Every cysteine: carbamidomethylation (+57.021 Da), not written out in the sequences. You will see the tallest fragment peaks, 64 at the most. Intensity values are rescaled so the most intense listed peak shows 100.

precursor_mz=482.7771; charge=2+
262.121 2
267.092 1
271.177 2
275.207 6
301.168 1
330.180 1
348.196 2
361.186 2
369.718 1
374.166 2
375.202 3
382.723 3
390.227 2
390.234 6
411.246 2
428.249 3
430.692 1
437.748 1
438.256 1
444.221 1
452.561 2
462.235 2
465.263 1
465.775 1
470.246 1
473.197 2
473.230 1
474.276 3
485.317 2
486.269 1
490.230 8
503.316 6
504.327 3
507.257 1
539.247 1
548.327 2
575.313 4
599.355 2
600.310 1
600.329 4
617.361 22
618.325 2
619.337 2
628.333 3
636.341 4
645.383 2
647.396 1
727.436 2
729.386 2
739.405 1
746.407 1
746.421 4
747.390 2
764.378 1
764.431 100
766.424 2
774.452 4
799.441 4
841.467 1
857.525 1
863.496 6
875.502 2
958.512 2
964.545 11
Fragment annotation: y(2) +KK = 275.21, y(3) +N[+0.9840] = 390.23, y(4) +L = 503.32, y(5) +N = 617.36, y(6) +F = 764.43, y(6)++ = 382.72, y(7) +V = 863.50, b(3) +TVF = 348.20, b(4) +N = 462.24, b(5) +L = 575.31, y(5)-NH3 = 600.33, b(3)-H2O = 330.18, b(4)-H2O = 444.22, precursor = 964.55, internal-VFN = 361.19, internal-FNL = 375.20, internal-FNLN[+0.9840] = 490.23
Top hit: TVFNLN[+0.9840]KK
Chance of being right: 99%
Mods: deamidation on N6; Elemental formula: C44H73N11O13; Mass error: +0.7 ppm; Matched intensity: 67%; Backbone bonds with an ion: 6 of 7; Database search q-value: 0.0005; Residues the ladder does not order: none

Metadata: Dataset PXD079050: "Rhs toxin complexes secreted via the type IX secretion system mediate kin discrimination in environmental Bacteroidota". The sample derives from Chryseobacterium nematophagum. Recorded for this sample: material: culture supernatant (secreted proteins); genotype: wild type; time: overnight culture; extract: TCA precipitation. Digestion enzyme: trypsin. The instrument used was timsTOF HT.